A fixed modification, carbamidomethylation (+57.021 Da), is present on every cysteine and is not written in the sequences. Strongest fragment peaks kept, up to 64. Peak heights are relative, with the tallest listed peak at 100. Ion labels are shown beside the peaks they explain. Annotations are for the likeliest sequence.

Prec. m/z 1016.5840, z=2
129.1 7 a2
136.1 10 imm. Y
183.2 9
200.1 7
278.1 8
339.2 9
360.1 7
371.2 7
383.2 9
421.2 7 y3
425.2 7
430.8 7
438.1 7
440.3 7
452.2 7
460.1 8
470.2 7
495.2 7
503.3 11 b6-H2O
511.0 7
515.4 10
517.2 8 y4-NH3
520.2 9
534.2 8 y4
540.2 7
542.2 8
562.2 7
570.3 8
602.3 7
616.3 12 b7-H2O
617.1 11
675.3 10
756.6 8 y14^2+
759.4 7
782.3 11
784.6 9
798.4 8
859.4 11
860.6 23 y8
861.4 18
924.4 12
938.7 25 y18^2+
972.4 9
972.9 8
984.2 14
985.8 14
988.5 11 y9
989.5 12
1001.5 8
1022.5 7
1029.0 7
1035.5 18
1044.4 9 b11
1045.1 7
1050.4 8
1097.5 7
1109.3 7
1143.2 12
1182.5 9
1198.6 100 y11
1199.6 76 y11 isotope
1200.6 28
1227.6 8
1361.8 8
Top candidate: GVYGGSLSIPIKPTGALVFR, probability 90%
Modifications: none | Elemental formula: C95H154N24O25 | Theoretical neutral mass: 2031.1517 Da | Share of listed intensity explained: 41% | Cleavages seen: 7 of 19 | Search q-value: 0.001 | From protein: DUF6603 domain-containing protein (Tery_1092, Q116W6) | Residues: 98-117 | Species: Trichodesmium erythraeum | Precursor neutral mass: 2031.153 Da | Stretches of unproven order: G1-V2, Y3-S6, L7-I9, P10-I11, P13-A16, V18-R20

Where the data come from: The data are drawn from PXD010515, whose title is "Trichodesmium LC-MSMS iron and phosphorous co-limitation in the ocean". Source species: Trichodesmium erythraeum IMS101. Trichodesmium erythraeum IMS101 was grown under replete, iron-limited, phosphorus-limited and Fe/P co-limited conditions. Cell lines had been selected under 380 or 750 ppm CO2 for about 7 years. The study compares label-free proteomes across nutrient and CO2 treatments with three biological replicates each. Sample details: strain: IMS101. Peptides were generated by digestion with trypsin. For these measurements the instrument was Orbitrap Fusion. Fragment masses are of low resolution, good to about 0.5 m/z.